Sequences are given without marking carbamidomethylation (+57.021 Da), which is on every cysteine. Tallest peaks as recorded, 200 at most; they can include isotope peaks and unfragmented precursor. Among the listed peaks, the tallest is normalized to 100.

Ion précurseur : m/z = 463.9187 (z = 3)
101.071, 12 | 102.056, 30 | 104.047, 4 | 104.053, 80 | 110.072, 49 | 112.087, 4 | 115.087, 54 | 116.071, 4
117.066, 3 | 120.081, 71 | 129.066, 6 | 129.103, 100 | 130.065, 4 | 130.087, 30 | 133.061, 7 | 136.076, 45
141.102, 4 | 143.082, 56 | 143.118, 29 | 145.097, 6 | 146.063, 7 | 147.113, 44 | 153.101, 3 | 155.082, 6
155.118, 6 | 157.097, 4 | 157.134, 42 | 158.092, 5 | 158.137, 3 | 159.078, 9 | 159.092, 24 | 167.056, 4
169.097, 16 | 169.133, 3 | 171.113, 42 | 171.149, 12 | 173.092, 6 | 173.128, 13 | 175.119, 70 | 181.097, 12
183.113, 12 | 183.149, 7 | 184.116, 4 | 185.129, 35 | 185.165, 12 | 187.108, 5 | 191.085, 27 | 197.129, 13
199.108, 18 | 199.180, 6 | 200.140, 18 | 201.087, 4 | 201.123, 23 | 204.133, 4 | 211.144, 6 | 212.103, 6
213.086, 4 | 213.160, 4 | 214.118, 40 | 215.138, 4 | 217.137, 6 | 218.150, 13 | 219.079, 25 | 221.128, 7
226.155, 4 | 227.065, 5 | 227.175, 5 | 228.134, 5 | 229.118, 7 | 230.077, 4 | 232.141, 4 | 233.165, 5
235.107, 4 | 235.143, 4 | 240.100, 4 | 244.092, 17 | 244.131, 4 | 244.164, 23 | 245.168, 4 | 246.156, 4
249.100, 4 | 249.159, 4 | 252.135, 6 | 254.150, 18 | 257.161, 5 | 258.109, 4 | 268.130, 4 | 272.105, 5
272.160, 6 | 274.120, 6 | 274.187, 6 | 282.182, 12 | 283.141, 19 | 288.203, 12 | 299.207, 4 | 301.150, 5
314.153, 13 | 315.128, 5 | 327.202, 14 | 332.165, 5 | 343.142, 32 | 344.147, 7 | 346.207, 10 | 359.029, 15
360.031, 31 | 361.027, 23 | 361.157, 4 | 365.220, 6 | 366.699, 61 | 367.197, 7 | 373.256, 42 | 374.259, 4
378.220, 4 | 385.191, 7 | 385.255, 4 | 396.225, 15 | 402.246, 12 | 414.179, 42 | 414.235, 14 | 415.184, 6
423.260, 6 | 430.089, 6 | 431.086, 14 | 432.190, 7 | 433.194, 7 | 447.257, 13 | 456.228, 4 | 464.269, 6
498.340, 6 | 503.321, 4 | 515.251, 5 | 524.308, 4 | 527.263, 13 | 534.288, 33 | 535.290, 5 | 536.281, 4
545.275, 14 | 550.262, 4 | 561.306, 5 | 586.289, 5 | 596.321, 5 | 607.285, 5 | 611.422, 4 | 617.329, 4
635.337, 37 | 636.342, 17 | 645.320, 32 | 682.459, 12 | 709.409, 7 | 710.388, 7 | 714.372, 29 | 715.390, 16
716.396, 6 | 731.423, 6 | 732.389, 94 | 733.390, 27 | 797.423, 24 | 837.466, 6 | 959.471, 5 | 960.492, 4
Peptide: AAALSMIPTSTGAAK
Certainty: 0.99
Mods: none
Elemental formula: C59H104N16O20S
Calculated mass: 1388.7334 Da
Precursor error: +0.7 ppm
Backbone bonds with an ion: 13 of 14
Observed mass: 1388.734 Da
Fragment assignments: {"104.05": "imm. M", "115.09": "a2", "129.10": "y1-H2O", "130.09": "y1-NH3", "143.08": "b2", "145.10": "y3²⁺", "147.11": "y1", "200.14": "y2-H2O", "201.12": "y2-NH3", "214.12": "b3", "218.15": "y2", "272.16": "y3-NH3", "299.21": "a4", "301.15": "TGAA internal", "314.15": "LSM-H2O internal", "327.20": "b4", "332.17": "LSM internal", "346.21": "y4", "366.70": "y8²⁺", "367.20": "y8²⁺ M+1", "396.23": "b5-H2O", "414.24": "b5", "447.26": "y5", "527.26": "b6-H2O", "534.29": "y6", "535.29": "y6 M+1", "545.28": "b6", "617.33": "y7-H2O", "635.34": "y7", "636.34": "y7 M+1", "714.37": "y8-H2O", "732.39": "y8", "733.39": "y8 M+1"}
Probable co-eluting peptide: MSWTYIK, 2+, precursor 464.73. Ions: b2 219.08, y3 423.26, y4 524.31, y5 710.39, y6 797.42

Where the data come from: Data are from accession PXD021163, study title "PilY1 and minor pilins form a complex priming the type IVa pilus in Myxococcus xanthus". Material from Myxococcus xanthus DK 1622 was analysed. Conditions of this sample: strain: DK1622 derivative. Digest: trypsin. Instrument | Q Exactive.